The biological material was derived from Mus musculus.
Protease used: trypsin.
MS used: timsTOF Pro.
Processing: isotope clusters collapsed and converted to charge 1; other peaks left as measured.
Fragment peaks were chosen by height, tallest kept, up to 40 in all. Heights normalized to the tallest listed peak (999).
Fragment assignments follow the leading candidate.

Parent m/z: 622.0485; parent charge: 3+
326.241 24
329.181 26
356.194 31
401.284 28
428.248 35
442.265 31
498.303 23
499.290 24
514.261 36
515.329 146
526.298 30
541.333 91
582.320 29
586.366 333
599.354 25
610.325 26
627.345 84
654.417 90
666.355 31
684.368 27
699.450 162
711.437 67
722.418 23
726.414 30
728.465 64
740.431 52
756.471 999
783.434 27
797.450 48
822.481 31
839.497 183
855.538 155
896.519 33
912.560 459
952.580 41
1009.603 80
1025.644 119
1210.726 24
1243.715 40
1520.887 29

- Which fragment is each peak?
  401.284  y3+ +LLR
515.329  y4+ +N
586.366  y5+ +A
699.450  y6+ +L
756.471  y7+ +G
855.538  y8+ +V
912.560  y9+ +G
1025.644  y10+ +L
1210.726  y12+ +GQ
326.241  b3+ +VLI
541.333  b6+ +TGG
654.417  b7+ +L
711.437  b8+ +G
839.497  b9+ +Q
952.580  b10+ +L
1009.603  b11+ +G
498.303  y4-NH3+
1520.887  y16-H2O+
329.181  int(ITGG)
356.194  int(GLGQ)

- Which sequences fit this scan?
  VLITGGLGQLGVGLANLLR
Reliability: almost certain

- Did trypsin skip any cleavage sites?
  No, none.

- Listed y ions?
  y3, y4, y5, y6, y7, y8, y9, y10 and y12.

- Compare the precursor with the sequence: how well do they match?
  The expected m/z is 622.0508, making the error -3.7 ppm.

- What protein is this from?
  L-threonine 3-dehydrogenase, mitochondrial (Tdh, Q8K3F7), residues 58 to 76.